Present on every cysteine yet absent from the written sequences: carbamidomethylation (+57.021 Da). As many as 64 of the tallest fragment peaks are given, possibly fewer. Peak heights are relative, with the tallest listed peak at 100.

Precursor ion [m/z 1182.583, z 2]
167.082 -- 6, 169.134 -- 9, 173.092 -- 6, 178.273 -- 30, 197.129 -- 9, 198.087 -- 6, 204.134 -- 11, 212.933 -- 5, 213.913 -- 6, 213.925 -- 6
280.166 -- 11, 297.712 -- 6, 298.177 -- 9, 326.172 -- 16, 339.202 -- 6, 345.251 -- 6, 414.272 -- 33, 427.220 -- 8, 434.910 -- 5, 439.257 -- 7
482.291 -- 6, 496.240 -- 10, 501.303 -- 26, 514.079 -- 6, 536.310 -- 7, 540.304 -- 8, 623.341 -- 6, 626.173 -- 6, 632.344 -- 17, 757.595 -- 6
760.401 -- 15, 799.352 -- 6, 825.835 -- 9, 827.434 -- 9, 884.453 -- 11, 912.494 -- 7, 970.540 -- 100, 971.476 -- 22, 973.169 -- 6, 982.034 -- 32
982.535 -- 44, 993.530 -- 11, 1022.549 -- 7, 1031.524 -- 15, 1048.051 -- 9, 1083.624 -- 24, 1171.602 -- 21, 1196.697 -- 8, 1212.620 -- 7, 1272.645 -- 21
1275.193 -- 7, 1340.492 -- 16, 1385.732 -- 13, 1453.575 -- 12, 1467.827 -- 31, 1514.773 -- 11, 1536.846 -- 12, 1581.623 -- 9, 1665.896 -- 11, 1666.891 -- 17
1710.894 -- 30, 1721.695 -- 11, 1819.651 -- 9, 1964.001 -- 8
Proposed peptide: TAMPSLES(+79.97)PSSLLPIQMSPLGK (fairly high, 95%)
Modifications: phosphorylation on S8
Calculated monoisotopic mass: 2363.1518 Da
Intensity explained: 47%
Bond coverage: 9 of 21
Precursor neutral mass: 2363.151 Da
Residues whose order the peaks leave open: T1-A2, M3-S8, P9-L12, P14-I15, P19-L20, G21-K22
Annotation: y9 at 970.540; y19-H3PO4^2 M+1 at 982.535; y4 at 414.272; y19-H3PO4^2 at 982.034; y14 at 1467.827; y5 at 501.303; y10 at 1083.624; y16-H3PO4 M+1 at 1666.891; y6 at 632.344; y7 at 760.401; y15-H3PO4 at 1536.846; y16-H3PO4 at 1665.896; PSL-H2O internal at 280.166; y2 at 204.134; PSL internal at 298.177; PSLE internal at 427.220; b2 at 173.092; PIQ internal at 339.202

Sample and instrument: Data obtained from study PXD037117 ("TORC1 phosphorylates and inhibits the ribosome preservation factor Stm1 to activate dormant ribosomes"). The study's record names Saccharomyces cerevisiae and Homo sapiens. Sample details: extract: phosphopeptides (Fe(III)-IMAC enrichment). The experiment used Orbitrap Fusion Lumos as its mass spectrometer.